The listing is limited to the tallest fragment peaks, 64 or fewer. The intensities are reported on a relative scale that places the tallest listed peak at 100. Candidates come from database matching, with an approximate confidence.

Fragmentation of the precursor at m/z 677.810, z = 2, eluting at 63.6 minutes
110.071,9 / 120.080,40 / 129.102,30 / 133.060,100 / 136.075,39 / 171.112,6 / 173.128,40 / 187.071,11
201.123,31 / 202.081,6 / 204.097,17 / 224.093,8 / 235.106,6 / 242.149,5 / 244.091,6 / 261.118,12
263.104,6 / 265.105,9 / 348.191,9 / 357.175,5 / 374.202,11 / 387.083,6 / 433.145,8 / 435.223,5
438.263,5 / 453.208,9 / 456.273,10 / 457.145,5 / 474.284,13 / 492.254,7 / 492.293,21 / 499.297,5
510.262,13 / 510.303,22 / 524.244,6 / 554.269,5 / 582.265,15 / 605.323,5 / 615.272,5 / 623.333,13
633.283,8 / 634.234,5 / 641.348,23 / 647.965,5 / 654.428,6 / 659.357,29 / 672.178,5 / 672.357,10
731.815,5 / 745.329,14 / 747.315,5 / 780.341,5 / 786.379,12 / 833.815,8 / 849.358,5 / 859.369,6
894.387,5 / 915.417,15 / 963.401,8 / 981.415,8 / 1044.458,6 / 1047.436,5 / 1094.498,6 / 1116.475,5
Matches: {"SLFSSEESNLGAN": "very strong, 99%"}
Mods: none
Theoretical neutral mass: 1353.6048 Da
Backbone bonds with an ion: 8 of 12
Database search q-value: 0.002
From protein: Vitronectin (VTN, P04004)
Location: 403-415
Taxon: Homo sapiens
Ion assignments: 120.080: F immonium | 133.060: y(1) | 171.112: int LG | 173.128: a(2) | 187.071: y(2)-17 | 201.123: b(2) | 202.081: int SN | 204.097: y(2) | 235.106: int FS | 242.149: int LGA | 244.091: y(3)-17 | 261.118: y(3) | 348.191: b(3) | 357.175: y(4)-17 | 374.202: y(4) | 435.223: b(4) | 633.283: b(6)-18 | 780.341: b(7) | 849.358: b(8)-18 | 963.401: b(9)-18 | 981.415: b(9) | 1094.498: b(10)

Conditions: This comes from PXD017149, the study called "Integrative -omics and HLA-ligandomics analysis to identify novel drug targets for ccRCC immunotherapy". This one is from Homo sapiens. Digestion enzyme: none used. These are HCD spectra acquired on LTQ Orbitrap.